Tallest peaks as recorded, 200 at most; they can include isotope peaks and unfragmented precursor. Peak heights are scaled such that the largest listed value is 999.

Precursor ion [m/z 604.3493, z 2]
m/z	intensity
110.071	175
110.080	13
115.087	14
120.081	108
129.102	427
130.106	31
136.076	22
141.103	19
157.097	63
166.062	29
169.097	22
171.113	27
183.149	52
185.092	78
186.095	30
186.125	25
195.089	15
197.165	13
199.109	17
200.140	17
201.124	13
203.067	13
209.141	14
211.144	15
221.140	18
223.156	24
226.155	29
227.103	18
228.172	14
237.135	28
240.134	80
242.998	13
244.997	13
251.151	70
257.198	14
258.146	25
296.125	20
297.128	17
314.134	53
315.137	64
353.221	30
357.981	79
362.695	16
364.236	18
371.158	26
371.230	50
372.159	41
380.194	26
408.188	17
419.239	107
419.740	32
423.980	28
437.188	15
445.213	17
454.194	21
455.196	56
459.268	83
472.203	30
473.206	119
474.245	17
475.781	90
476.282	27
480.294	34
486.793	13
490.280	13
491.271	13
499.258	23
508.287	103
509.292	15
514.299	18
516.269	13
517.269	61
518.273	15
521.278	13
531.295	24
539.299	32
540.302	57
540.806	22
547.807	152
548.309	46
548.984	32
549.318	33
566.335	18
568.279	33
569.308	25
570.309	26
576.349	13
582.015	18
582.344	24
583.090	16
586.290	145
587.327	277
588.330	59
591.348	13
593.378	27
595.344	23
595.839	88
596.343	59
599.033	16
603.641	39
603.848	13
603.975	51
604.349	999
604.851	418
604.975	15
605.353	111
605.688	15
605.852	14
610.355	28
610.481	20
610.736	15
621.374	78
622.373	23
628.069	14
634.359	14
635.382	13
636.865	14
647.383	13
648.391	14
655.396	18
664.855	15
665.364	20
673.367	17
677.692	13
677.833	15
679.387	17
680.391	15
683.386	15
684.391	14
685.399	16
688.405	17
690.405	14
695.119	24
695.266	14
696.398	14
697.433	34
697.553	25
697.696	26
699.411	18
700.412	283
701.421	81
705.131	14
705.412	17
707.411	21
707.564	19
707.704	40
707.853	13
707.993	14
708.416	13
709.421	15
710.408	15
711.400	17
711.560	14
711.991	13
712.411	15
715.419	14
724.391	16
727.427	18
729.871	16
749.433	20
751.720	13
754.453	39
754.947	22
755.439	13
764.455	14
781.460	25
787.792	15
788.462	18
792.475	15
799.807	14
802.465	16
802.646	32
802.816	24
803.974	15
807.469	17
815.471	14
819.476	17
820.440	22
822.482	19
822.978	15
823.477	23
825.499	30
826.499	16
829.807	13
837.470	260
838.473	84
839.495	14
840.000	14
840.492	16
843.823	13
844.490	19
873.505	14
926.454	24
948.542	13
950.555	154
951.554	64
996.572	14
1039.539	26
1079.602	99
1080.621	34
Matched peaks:
459.268 → y4+
587.327 → y5+ +Q
700.412 → y6+ +I
837.470 → y7+ +H
419.239 → y7++
950.555 → y8+ +L
475.781 → y8++
1079.602 → y9+ +E
540.302 → y9++
258.146 → b2+ +KE
371.230 → b3+ +L
508.287 → b4+ +H
621.374 → b5+ +I
749.433 → b6+ +Q
683.386 → y6-NH3+
820.440 → y7-NH3+
531.295 → y9-H2O++
240.134 → b2-H2O+
353.221 → b3-H2O+
490.280 → b4-H2O+
480.294 → a4+
593.378 → a5+
595.344 → precursor-H2O++
595.839 → precursor-NH3++
604.349 → precursor++
223.156 → internal LH-CO
251.151 → internal LH
364.236 → internal LHI
380.194 → internal ELH
110.071 → immonium H
419.740 → y7++ isotope
476.282 → y8++ isotope
509.292 → b4+ isotope
540.806 → y9++ isotope
588.330 → y5+ isotope
596.343 → precursor-NH3++ isotope
604.851 → precursor++ isotope
605.353 → precursor++ 2nd isotope
605.852 → precursor++ 3rd isotope
622.373 → b5+ isotope
701.421 → y6+ isotope
838.473 → y7+ isotope
951.554 → y8+ isotope
Peptide call: KELHIQGNRL
Match probability: 99%
Formula: C52H90N18O15
Calculated mass: 1206.6833 Da
Error: +0.6 ppm
Cleavages seen: 6 of 9
From protein: Ras suppressor protein 1 (RSU1, Q15404)
Residues: 183-192
Measured neutral mass: 1206.684 Da
Residues the ladder does not order: G7-L10

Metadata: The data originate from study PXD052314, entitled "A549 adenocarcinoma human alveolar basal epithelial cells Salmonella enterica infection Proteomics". Species in the dataset: Escherichia coli and Homo sapiens. Enzyme field: none; sample not digested. Instrument and fragmentation method: Orbitrap Exploris 480, HCD.